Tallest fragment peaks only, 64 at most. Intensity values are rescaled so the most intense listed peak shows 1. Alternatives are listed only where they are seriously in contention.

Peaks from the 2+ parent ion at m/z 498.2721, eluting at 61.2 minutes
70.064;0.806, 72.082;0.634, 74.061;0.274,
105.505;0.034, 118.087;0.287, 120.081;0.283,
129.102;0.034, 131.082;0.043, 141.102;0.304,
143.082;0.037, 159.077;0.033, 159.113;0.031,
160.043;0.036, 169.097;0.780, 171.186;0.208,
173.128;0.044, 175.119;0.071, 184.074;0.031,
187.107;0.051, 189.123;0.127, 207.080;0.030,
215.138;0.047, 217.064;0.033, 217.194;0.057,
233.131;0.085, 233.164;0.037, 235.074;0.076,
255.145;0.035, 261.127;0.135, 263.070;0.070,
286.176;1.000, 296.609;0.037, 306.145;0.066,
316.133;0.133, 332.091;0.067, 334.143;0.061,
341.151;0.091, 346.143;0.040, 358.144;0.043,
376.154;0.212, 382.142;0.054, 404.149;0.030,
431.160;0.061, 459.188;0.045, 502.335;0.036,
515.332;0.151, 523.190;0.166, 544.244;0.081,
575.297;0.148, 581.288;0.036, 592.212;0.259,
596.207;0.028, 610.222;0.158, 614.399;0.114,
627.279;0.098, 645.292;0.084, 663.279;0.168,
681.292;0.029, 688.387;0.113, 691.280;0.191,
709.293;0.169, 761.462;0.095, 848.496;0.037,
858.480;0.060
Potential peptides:
1) M[Oxidation]SFVAGVIR - 99%
Calculated monoisotopic mass: 994.5270 Da
Precursor mass error: +2.7 ppm
Bond coverage: 5 of 8
Organism: Homo sapiens
Observed mass: 994.530 Da
Peak labels: 72.082 (imm V) | 120.081 (imm F) | 175.119 (y1) | 207.080 (a2) | 217.064 (b2-H2O) | 235.074 (b2) | 382.142 (b3) | 515.332 (y5) | 614.399 (y6) | 761.462 (y7) | 848.496 (y8)

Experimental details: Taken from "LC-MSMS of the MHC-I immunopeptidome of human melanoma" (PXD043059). The sample was taken from Homo sapiens. The workflow contained no protease digestion step. The data come from orbitrap.